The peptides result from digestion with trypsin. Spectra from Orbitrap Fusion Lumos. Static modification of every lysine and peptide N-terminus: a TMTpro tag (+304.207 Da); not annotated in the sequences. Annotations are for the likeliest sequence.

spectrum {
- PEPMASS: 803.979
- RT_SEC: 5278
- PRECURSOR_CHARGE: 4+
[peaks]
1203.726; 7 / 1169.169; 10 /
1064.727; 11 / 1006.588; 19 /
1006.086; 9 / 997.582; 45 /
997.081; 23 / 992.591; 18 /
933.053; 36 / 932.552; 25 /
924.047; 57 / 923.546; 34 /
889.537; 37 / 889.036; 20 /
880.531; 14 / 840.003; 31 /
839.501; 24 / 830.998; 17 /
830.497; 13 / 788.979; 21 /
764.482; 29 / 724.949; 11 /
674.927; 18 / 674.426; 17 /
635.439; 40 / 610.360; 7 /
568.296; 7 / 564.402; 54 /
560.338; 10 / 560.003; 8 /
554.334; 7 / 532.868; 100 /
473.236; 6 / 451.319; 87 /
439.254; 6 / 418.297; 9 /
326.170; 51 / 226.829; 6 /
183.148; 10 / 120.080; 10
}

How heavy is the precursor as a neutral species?
3211.887 Da = 4 × (m/z − 1.00728).

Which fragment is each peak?
451.319 [y1 +K], 564.402 [y2 +L], 635.439 [y3 +A], 764.482 [y4 +E], 992.591 [y6 +DI], 418.297 [b1 +I], 1064.727 [b4 +TLK], 532.868 [b4 2+], 674.426 [b7 2+ +PGE], 724.949 [b8 2+ +T], 788.979 [b9 2+ +Q], 839.501 [b10 2+ +T], 889.036 [b11 2+ +V], 932.552 [b12 2+ +S], 1006.086 [b13 2+ +F], 830.497 [b10-H2O 2+], 880.531 [b11-NH3 2+], 923.546 [b12-H2O 2+], 924.047 [b12-NH3 2+], 997.081 [b13-H2O 2+], 997.582 [b13-NH3 2+], 326.170 [internal-PID], 439.254 [internal-PIDI], 473.236 [internal-FPID], 568.296 [internal-PIDIE], 120.080 [F immonium], 674.927 [b7 2+ isotope], 830.998 [b10-H2O 2+ isotope], 840.003 [b10 2+ isotope], 889.537 [b11 2+ isotope], 933.053 [b12 2+ isotope], 1006.588 [b13 2+ isotope]

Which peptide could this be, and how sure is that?
ITLKPGETQTVSFPIDIEALK
Estimated confidence: confident

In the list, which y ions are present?
y1, y2, y3, y4 and y6.

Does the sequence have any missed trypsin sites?
It has none.

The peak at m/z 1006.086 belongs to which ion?
The identity of the m/z 1006.086 peak is b13 2+: the first 13 residues (ITLKPGETQTVSF), charge 2+.

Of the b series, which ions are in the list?
b1, b4, b7, b8, b9, b10, b11, b12 and b13.